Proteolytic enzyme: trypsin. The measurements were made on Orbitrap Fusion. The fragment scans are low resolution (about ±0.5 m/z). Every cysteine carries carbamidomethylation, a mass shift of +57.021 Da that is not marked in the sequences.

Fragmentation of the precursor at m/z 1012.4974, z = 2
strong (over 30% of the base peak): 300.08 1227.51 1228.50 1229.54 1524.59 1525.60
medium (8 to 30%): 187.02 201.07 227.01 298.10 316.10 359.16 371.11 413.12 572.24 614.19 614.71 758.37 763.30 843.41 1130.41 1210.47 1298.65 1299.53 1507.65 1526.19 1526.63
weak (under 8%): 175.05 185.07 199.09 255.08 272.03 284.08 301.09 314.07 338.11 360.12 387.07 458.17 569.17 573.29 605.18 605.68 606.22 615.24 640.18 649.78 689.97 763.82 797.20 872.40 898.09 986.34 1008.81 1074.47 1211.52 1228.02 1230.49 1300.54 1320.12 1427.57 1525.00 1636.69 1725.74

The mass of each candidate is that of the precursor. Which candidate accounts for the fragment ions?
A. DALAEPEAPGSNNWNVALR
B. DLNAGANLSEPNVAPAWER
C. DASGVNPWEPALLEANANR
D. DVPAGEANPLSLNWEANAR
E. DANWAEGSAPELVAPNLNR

(A)
Count the b and y ions that match: 19 for A, 2 for B, 3 for C, 4 for D and 3 for E.

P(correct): 99%
Identified fragments:
m/z 175.05: y(1)
m/z 359.16: y(3)
m/z 458.17: y(4)
m/z 572.24: y(5)
m/z 758.37: y(6)
m/z 872.40: y(7)
m/z 986.34: y(8)
m/z 1130.41: y(10)
m/z 1227.51: y(11)
m/z 614.71: y(11)^2
m/z 1298.65: y(12)
m/z 649.78: y(12)^2
m/z 1427.57: y(13)
m/z 1524.59: y(14)
m/z 763.30: y(14)^2
m/z 187.02: b(2)
m/z 300.08: b(3)
m/z 371.11: b(4)
m/z 797.20: b(8)
m/z 1210.47: y(11)-17
m/z 605.18: y(11)-18^2
m/z 1507.65: y(14)-17
m/z 1636.69: y(15)-17
m/z 272.03: a(3)
m/z 569.17: a(6)
m/z 573.29: y(5) M+1
m/z 1211.52: y(11)-17 M+1
m/z 1299.53: y(12) M+1